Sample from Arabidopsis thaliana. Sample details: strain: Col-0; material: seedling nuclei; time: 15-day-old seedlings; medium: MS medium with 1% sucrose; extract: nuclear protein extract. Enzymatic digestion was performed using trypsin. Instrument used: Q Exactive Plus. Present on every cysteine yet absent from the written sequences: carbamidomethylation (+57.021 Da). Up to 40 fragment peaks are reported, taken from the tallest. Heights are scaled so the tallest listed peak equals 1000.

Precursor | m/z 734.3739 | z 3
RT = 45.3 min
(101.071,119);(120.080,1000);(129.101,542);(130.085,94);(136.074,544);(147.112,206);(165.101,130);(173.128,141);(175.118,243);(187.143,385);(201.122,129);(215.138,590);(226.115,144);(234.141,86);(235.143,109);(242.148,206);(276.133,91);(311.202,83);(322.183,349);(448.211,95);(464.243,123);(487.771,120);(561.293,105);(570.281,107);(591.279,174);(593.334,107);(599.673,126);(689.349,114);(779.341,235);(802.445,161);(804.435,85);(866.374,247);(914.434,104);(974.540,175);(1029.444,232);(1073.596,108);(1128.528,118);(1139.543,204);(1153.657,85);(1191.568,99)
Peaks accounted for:
immonium Q: 101.071
immonium F: 120.080
immonium Y: 136.074
y1: 175.118
internal LT-CO: 187.143
internal LT: 215.138
b2: 242.148
y2: 322.183
b9++: 487.771
y5: 591.279
b5: 593.334
y7: 779.341
b7: 804.435
y8: 866.374
b9: 974.540
y9: 1029.444
b10: 1073.596
y10: 1128.528
Possible sequences:
#1 IQHLTPNIGVVYSGMGPDFR, 99%
Formula: C99H153N27O28S
Calculated mass: 2200.1099 Da
Error: -4.6 ppm
Matched intensity: 62%
Bonds covered: 11 of 19
Observed mass: 2200.100 Da
Order taken from the database: I1-Q2, H3-T5, P6-N7, I8-G9, G14-M15, G16-D18